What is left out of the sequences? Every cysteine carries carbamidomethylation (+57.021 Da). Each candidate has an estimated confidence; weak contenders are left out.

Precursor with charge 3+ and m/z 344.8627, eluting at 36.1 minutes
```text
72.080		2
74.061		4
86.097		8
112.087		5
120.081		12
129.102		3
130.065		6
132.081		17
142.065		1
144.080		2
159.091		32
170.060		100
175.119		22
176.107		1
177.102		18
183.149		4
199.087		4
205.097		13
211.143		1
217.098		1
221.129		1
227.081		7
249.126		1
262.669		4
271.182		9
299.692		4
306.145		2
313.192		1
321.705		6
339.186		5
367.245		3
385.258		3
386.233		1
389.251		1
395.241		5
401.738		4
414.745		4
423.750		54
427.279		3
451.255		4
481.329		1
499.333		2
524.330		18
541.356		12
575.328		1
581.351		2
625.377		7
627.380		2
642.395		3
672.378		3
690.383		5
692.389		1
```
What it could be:
* WGFTPLRR: 0.99
PTMs: none; Theoretical neutral mass: 1031.5665 Da; Explained intensity: 58%; Source protein: Uncharacterized protein (SMACR_05514, A0A8S8ZXK1); Position in protein: 171-178; Precursor neutral mass: 1031.566 Da; Termini: one end was not made by the enzyme; Order taken from the database: P5-R7
Peaks accounted for:
* 175.119 = y1
* 541.356 = y4
* 271.182 = y4 2+
* 321.705 = y5 2+
* 395.241 = y6 2+
* 423.750 = y7 2+
* 427.279 = y3-NH3
* 524.330 = y4-NH3
* 262.669 = y4-NH3 2+
* 625.377 = y5-NH3
* 313.192 = y5-NH3 2+
* 386.233 = y6-H2O 2+
* 414.745 = y7-H2O 2+
* 339.186 = precursor-NH3 3+
* 177.102 = GF-CO internal
* 183.149 = PL-CO internal
* 205.097 = GF internal
* 211.143 = PL internal
* 306.145 = GFT internal
* 367.245 = PLR internal
* 74.061 = imm(T)
* 86.097 = imm(L/I)
* 112.087 = imm(R-NH3)
* 120.081 = imm(F)
* 159.091 = imm(W)

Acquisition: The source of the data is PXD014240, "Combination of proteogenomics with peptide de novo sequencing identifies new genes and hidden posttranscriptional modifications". The sample was sourced from Sordaria macrospora. Experimental condition: strain: R19027 (wild type); genotype: wild type; genome: PRJNA391581; material: mycelium; time: 7 days; medium: BMM liquid medium; method: trypsin digestion, pH 8. The sample was digested using trypsin.